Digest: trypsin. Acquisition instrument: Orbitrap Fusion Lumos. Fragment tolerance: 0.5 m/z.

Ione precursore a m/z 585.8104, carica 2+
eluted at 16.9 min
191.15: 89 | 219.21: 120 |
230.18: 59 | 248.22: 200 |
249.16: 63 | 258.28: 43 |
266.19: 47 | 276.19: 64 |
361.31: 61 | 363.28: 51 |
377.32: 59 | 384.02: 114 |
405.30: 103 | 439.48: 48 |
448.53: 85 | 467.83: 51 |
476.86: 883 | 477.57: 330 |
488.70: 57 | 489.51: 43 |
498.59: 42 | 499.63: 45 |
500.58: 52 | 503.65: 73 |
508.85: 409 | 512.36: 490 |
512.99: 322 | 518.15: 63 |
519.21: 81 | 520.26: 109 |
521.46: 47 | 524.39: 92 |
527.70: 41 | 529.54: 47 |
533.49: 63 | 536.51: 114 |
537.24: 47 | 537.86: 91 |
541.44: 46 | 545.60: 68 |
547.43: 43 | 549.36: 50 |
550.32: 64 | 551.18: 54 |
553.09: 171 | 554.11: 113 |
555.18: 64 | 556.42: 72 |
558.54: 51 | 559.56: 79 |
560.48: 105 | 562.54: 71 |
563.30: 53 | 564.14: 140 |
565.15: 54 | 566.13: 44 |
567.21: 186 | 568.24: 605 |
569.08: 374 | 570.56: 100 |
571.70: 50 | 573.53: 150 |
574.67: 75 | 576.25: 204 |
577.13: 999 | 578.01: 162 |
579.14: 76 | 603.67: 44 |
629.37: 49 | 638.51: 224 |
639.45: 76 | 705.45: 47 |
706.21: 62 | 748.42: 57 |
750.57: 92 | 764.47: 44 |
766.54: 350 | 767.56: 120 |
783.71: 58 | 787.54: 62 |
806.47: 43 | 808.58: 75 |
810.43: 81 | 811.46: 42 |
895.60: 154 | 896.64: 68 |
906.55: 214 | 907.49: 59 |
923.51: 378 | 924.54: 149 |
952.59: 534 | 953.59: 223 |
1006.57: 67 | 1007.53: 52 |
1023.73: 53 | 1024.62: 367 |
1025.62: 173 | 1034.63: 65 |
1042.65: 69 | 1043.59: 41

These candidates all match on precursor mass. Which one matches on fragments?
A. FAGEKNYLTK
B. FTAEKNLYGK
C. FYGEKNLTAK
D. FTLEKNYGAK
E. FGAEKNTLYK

Best fit: A
Totals of matched b and y ions: 20 for A, 7 for B, 6 for C, 11 for D and 14 for E.

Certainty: confident, 99%
Interpreted peaks: 191.15 a2, 219.21 b2, 248.22 y2 or a3, 258.28 b3-H2O, 276.19 b3, 361.31 y3, 377.32 a4, 384.02 y6^2+, 405.30 b4, 448.53 y7^2+, 476.86 y8^2+, 512.36 y9^2+, 524.39 y4, 533.49 b5, 577.13 parent-H2O^2+, 629.37 b6-H2O, 638.51 y5, 639.45 y5 13C, 748.42 y6-H2O, 766.54 y6, 767.56 y6 13C, 810.43 b7, 811.46 b7 13C, 895.60 y7, 896.64 y7 13C, 906.55 b8-NH3, 907.49 b8-NH3 13C, 923.51 b8, 924.54 b8 13C, 952.59 y8, 953.59 y8 13C, 1024.62 b9, 1025.62 b9 13C